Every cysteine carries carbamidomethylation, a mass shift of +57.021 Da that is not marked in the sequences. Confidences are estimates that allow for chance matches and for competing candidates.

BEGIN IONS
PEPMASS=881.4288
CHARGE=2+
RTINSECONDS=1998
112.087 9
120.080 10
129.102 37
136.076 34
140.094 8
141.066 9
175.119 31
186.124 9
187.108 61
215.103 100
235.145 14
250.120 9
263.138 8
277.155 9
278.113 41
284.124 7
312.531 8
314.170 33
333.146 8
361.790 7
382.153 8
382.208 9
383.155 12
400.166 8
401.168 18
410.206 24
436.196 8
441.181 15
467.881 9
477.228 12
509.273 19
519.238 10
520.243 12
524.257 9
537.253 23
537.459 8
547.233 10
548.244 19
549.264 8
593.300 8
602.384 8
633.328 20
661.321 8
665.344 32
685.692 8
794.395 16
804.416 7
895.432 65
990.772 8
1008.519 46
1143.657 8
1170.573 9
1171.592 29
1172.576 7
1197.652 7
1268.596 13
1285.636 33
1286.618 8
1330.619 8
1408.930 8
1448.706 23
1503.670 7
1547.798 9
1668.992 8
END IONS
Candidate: DVVYNYITEKTTCR
Match confidence: 99%
Monoisotopic mass: 1760.8403 Da
Precursor mass error: +1.5 ppm
Neutral mass: 1760.843 Da
Fragment assignments:
ion	m/z
y1	175.119
y3	436.196
y4	537.253
y5	665.344
y6	794.395
y7	895.432
y8	1008.519
y9	1171.592
y10	1285.636
y11	1448.706
b2	215.103
b3	314.170
b4	477.228
y4-H2O	519.238
y10-NH3	1268.596
a2	187.108
int. YN-CO	250.120
int. YI	277.155
int. YN	278.113
int. YNY	441.181
imm(R-NH3)	112.087
imm(Y)	136.076

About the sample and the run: Recorded for this sample: run type: standard. Fragmentation mode: HCD. Source: synthetic peptides.